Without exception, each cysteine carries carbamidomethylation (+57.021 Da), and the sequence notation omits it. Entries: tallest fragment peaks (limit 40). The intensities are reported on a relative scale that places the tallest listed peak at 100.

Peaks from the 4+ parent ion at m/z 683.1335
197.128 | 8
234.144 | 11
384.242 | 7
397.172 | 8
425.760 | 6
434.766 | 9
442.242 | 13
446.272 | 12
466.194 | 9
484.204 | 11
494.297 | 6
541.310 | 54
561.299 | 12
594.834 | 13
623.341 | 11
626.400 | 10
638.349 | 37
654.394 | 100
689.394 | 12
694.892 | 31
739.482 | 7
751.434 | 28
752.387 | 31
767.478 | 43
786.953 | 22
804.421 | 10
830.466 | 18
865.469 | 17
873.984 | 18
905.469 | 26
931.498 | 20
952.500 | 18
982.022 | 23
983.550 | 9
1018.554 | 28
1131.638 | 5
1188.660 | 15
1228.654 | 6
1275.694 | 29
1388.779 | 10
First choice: RVDAVLLTDSSALLSGILTDKDVATR
Certainty: 0.99
Precursor error: +2.9 ppm
Protein: CBS domain-containing protein cbscbspb3 (KIW84_051893, A0A9D4WL89)
Residues: 66-91
Organism: Pisum sativum
Order not fixed by the main ion series: R1-A4, V23-R26
Peak identities: 384.242 = b_7++ | 425.760 = b_8-H2O++ | 434.766 = b_8++ | 442.242 = b_4+ | 446.272 = y_4+ | 541.310 = b_5+ | 561.299 = y_5+ | 594.834 = y_11++ | 626.400 = a_6+ | 638.349 = y_12++ | 654.394 = b_6+ | 689.394 = y_6+ | 694.892 = y_13++ | 739.482 = a_7+ | 751.434 = y_14++ | 767.478 = b_7+ | 786.953 = y_15++ | 804.421 = y_7+ | 830.466 = y_16++ | 865.469 = y_17-NH3++ | 873.984 = y_17++ | 905.469 = y_8+ | 931.498 = y_18++ | 982.022 = y_19++ | 983.550 = b_9+ | 1018.554 = y_9+ | 1131.638 = y_10+ | 1188.660 = y_11+ | 1228.654 = b_12+ | 1275.694 = y_12+ | 1388.779 = y_13+

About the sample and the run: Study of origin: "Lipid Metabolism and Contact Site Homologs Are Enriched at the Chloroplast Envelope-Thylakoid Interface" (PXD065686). Material from Lathyrus oleraceus was analysed. Conditions of this sample: material: chloroplast membrane fraction; extract: sucrose gradient membrane fraction, in-gel tryptic digest. The peptides come from proteins digested with trypsin. MS used: Orbitrap Eclipse.